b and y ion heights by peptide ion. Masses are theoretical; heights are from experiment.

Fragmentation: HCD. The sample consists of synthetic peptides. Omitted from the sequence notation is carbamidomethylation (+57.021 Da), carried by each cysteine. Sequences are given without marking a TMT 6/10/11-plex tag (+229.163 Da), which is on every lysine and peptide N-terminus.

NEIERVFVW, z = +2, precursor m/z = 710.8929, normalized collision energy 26
205.097 12 y1+
304.166 10 y2+
344.213 6 b1+
436.245 13 b5++
473.256 19 b2+
485.780 8 b6++
559.314 28 b7++
586.340 10 b3+
608.848 100 b8++
706.404 19 y5+
715.382 19 b4+
835.446 6 y6+
948.530 18 y7+
1077.573 8 y8+
1117.620 6 b7+
1216.689 9 b8+

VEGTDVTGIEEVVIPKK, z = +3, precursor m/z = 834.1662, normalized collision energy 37
329.239 18 b1+
376.276 33 y1+
415.797 25 y3++
458.281 19 b2+
472.339 12 y4++
515.303 6 b3+
521.873 4 y5++
571.407 2 y6++
616.350 11 b4+
635.929 1 y7++
731.377 100 b5+
733.534 9 y2+
830.446 25 b6+
830.586 93 y3+
931.493 24 b7+
943.670 22 y4+
988.515 79 b8+
1042.739 9 y5+
1101.599 16 b9+
1141.807 3 y6+
1230.641 13 b10+
1270.850 2 y7+
1359.684 18 b11+
1399.892 2 y8+
1458.753 6 b12+
1557.821 3 b13+
1670.905 1 b14+

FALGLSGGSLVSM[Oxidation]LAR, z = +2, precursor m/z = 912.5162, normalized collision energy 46
175.119 55 y1+
246.156 10 y2+
359.240 14 y3+
377.239 100 b1+
448.276 87 b2+
561.360 36 b3+
618.381 60 b4+
731.465 27 b5+
818.497 13 b6+
875.519 5 b7+
932.540 12 b8+
1019.572 22 b9+
1132.656 5 b10+
1231.725 2 b11+

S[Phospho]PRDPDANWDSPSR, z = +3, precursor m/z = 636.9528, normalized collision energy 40
175.119 52 y1+
262.151 12 y2+
325.665 15 b3++
359.204 15 y3+
383.178 16 b4++
397.169 31 b1+
446.236 100 y4+
489.218 10 b6++
524.737 2 b7++
561.263 16 y5+
581.758 5 b8++
732.311 2 b10++
747.342 11 y6+
756.845 22 y13++
861.385 6 y7+
862.402 3 b5+
932.422 21 y8+
1047.449 2 y9+
1144.502 20 y10+
1259.529 3 y11+

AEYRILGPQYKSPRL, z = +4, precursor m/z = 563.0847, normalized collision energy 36
375.211 20 b4++
430.250 70 b2+
516.806 20 b7++
593.350 20 b11+++
607.363 100 y13+++
609.364 20 y8++
622.361 20 b12+++
629.361 10 b9++
637.875 50 y9++
694.417 30 y10++
750.959 20 y11++

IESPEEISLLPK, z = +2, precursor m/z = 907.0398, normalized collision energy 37
343.254 18 b1+
376.276 13 y1+
472.297 30 b2+
473.328 100 y2+
559.329 23 b3+
586.413 13 y3+
699.497 3 y4+
785.424 8 b5+
786.529 6 y5+
899.613 2 y6+
914.467 18 b6+
1027.551 8 b7+
1114.583 12 b8+
1227.667 8 b9+
1254.751 3 y9+
1340.751 8 b10+
1341.783 5 y10+
1470.825 1 y11+

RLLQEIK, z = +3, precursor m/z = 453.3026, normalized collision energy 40
193.639 33 b1++
245.184 2 y2++
250.181 6 b2++
306.723 7 b3++
370.753 18 b4++
376.276 100 y1+
386.271 11 b1+
435.274 43 b5++
489.360 46 y2+
491.816 6 b6++
499.355 4 b2+
612.439 13 b3+
618.402 26 y3+
740.498 7 b4+
746.461 8 y4+
859.545 3 y5+
869.541 19 b5+
972.629 3 y6+
982.625 3 b6+